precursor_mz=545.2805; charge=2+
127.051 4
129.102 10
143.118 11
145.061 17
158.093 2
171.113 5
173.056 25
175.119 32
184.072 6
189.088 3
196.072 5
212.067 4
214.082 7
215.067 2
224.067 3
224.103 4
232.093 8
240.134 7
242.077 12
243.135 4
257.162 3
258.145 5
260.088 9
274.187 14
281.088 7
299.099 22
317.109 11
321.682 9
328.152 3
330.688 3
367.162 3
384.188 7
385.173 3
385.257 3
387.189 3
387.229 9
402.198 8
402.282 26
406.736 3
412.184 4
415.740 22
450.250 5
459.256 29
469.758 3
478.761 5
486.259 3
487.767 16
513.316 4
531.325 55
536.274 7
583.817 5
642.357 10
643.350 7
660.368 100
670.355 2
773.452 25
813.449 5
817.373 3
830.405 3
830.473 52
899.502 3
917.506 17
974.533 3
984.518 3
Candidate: DGSGLEEKVR
Match confidence: near certain
Chemical formula: C44H76N14O18
Calculated mass: 1088.5462 Da
Mass error: +0.2 ppm
Share of listed intensity explained: 85%
Bond coverage: 9 of 9
Protein: Nuclear autoantigenic sperm protein (NASP, P49321)
Residues: 406-415
Species: Homo sapiens
Residues the ladder does not order: none
Assignments: {"143.118": "internal GL-CO", "145.061": "a2", "158.093": "y1-NH3", "171.113": "internal GL", "173.056": "b2", "175.119": "y1", "232.093": "a3", "240.134": "internal EK-H2O", "242.077": "b3-H2O", "243.135": "internal LE", "257.162": "y2-NH3", "258.145": "internal EK", "260.088": "b3", "274.187": "y2", "299.099": "b4-H2O", "317.109": "b4", "321.682": "y5-H2O++", "330.688": "y5++", "385.257": "y3-NH3", "387.189": "internal EEK", "387.229": "y6++", "402.282": "y3", "406.736": "y7-H2O++", "412.184": "b5-H2O", "415.740": "y7++", "450.250": "y8-H2O++", "459.256": "y8++", "478.761": "y9-H2O++", "486.259": "internal EEKV", "487.767": "y9++", "513.316": "y4-H2O", "531.325": "y4", "536.274": "precursor-H2O++", "642.357": "y5-H2O", "660.368": "y5", "773.452": "y6", "813.449": "y7-NH3", "830.473": "y7", "899.502": "y8-H2O", "917.506": "y8", "974.533": "y9"}

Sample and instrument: The sample was sourced from Homo sapiens. The sample: clinical group: histologically normal; time: fetal; material: ovary; extract: basic reversed-phase peptide fractionation; method: basic reversed-phase fractionation, LTQ Orbitrap Elite; fraction: 07. The peptides result from digestion with trypsin. The peptide ions were fragmented by HCD.